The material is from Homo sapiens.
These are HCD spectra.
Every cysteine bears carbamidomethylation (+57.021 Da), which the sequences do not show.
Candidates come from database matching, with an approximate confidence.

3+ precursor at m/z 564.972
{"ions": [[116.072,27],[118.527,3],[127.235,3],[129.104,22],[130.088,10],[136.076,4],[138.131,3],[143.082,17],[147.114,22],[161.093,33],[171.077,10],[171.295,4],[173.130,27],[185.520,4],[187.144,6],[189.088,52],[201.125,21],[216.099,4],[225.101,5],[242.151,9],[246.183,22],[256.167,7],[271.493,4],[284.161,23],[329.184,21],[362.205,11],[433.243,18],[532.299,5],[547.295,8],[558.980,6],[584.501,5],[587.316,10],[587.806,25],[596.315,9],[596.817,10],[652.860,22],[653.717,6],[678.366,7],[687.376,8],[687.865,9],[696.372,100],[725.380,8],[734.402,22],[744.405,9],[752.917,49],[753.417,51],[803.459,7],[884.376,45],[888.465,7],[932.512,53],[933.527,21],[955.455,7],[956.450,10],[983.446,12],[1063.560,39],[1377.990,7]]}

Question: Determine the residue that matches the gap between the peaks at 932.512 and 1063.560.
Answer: Between the peaks lies a gap of 131.048, matching methionine (M), for which the residue mass is 131.040.

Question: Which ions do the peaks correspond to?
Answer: 147.114: y1 +K, 362.205: y3 +SQ, 433.243: y4 +A, 932.512: y9, 1063.560: y10 +M, 596.315: y11 2+ +Q, 652.860: y12 2+ +L, 696.372: y13 2+ +S, 752.917: y14 2+ +I, 189.088: b2 +ST, 129.104: y1-H2O, 130.088: y1-NH3, 587.316: y11-H2O 2+, 587.806: y11-NH3 2+, 687.376: y13-H2O 2+, 687.865: y13-NH3 2+, 744.405: y14-NH3 2+, 171.077: b2-H2O, 284.161: b3-H2O, 161.093: a2, 173.130: internal IS-CO, 201.125: internal IS, 216.099: internal TN, 242.151: internal LQ, 329.184: internal SLQ, 596.817: y11 2+ M+1, 753.417: y14 2+ M+1

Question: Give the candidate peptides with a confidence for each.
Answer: STISLQMGTNKVASQK
Reliability: almost certain, 99%

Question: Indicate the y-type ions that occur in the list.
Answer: y1, y3, y4, y9, y10, y11, y12, y13 and y14.

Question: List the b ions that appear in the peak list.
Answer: b2.